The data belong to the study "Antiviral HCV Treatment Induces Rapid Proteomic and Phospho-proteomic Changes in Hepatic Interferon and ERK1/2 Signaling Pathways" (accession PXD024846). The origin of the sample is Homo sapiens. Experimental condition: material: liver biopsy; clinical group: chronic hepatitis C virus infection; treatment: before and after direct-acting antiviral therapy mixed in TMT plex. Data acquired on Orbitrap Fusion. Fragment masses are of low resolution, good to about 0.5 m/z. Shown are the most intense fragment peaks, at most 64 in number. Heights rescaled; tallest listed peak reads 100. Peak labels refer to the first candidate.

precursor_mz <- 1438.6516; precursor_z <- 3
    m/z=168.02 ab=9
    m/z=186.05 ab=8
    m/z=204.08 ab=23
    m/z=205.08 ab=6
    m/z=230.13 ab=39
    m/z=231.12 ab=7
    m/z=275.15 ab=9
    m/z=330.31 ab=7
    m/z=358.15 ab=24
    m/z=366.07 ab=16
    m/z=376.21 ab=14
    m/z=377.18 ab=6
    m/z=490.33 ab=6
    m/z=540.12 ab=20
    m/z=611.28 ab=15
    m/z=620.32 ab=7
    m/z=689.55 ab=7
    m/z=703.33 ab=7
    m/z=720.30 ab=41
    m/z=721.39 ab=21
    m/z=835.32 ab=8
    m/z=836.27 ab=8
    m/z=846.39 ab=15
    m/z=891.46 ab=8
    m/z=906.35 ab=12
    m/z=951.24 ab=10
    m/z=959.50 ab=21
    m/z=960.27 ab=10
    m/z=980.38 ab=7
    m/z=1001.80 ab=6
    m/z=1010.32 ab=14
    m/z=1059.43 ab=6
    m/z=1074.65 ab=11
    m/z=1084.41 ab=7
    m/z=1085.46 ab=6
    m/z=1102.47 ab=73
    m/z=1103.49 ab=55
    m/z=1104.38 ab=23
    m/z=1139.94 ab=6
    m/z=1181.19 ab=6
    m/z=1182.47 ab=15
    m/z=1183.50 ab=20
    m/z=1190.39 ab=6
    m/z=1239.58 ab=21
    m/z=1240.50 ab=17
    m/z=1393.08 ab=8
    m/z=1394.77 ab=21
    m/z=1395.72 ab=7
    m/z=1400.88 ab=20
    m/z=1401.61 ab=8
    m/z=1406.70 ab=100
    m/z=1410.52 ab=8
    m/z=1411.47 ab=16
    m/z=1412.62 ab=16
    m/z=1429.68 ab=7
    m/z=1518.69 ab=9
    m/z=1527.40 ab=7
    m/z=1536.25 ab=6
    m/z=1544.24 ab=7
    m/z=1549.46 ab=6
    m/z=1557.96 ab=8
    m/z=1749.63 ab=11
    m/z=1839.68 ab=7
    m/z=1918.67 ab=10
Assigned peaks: [(376.21, "y1 +K[TMT6plex]"), (490.33, "y2 +N"), (720.30, "y4 +TE"), (835.32, "y5 +D"), (906.35, "y6 +A"), (1102.47, "y8 +PV"), (1239.58, "y9 +H"), (620.32, "y9(2+)"), (846.39, "y13(2+)"), (959.50, "y15(2+) +PE"), (1010.32, "y16(2+) +T"), (1074.65, "y17(2+) +E"), (358.15, "b1 +[TMT6plex]-Q"), (1394.77, "y23-H3PO4(2+)"), (980.38, "b6-H2O"), (1182.47, "b8-H2O"), (1183.50, "b8-NH3"), (1410.52, "b10-H2O"), (330.31, "a1"), (1103.49, "y8 13C"), (1240.50, "y9 13C")]
Best candidate: [TMT6plex]-QISYNYSDLDQS[Phospho]NVTEETPEGEEHHPVADTENK[TMT6plex]
How sure: 45%
Alternative assignments: [TMT6plex]-QISYNYS[Phospho]DLDQSNVTEETPEGEEHHPVADTENK[TMT6plex], probability 25%; [TMT6plex]-QISYNYSDLDQSNVTEET[Phospho]PEGEEHHPVADTENK[TMT6plex], probability 15%; [TMT6plex]-QISYNYSDLDQSNVT[Phospho]EETPEGEEHHPVADTENK[TMT6plex], probability 10%
Taxon: Homo sapiens